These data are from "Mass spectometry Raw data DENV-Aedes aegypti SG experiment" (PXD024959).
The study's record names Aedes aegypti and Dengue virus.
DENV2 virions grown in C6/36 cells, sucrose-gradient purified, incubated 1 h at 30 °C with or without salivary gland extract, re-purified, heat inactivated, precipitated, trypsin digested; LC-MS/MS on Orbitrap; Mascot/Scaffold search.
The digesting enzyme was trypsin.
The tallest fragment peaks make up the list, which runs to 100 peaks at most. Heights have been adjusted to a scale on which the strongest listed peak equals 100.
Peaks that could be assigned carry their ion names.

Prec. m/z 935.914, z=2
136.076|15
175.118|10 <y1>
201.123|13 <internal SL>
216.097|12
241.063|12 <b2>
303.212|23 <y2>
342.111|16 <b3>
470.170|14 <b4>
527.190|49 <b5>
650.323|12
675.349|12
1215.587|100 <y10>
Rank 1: C[+39.9949]PTQGEPSLNEEQDKR [more likely than not]